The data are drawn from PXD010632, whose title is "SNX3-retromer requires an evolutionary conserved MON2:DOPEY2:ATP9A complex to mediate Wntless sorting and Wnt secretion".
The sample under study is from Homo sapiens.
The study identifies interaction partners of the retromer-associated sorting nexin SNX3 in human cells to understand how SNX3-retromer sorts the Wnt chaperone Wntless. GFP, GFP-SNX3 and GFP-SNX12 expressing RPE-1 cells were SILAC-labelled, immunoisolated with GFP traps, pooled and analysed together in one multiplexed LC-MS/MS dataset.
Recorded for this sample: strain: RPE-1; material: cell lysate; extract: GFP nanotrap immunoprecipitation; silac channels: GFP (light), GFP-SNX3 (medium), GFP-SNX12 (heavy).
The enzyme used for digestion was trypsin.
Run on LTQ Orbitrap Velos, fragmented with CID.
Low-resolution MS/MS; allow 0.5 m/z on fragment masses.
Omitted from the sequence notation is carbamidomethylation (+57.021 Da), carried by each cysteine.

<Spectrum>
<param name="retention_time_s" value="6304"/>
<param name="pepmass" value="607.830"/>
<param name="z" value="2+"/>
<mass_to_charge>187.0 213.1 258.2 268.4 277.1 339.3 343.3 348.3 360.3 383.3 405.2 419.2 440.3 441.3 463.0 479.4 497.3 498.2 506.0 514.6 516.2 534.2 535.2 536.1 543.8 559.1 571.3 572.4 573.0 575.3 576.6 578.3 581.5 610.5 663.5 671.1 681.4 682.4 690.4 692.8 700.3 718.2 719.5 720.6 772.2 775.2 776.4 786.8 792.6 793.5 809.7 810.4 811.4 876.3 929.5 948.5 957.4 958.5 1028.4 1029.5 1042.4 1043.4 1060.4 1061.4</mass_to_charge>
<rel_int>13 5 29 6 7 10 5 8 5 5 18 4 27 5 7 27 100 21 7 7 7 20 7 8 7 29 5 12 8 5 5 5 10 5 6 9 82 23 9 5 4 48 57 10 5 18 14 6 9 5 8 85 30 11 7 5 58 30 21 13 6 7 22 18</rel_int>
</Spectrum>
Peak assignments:
y_3 339.3
y_4 440.3
y_5 497.3
y_6 610.5
y_7 681.4
y_8 810.4
y_9 957.4
y_9^2 479.4
y_10 1028.4
b_2 187.0
b_3 258.2
b_4 405.2
b_5 534.2
b_7 718.2
b_8 775.2
b_9 876.3
b_11 1060.4
y_7-18 663.5
b_5-18 516.2
b_7-18 700.3
b_10-18 929.5
b_11-18 1042.4
y_4 M+1 441.3
y_5 M+1 498.2
b_5 M+1 535.2
y_7 M+1 682.4
y_8 M+1 811.4
y_9 M+1 958.5
y_10 M+1 1029.5
b_11 M+1 1061.4
First choice: DAAFEALGTALK(+8)
Conf.: confident, 99%
Molecular formula: C48[13C]6H87N11[15N]2O18
Theoretical neutral mass: 1213.6434 Da
Bonds covered: 9 of 11
Protein match: Cytoskeleton-associated protein 5 (CKAP5, Q14008)
Protein positions: 457-468
Organism: Homo sapiens
Precursor neutral mass: 1213.645 Da
Residues whose order the peaks leave open: D1-A2, A10-L11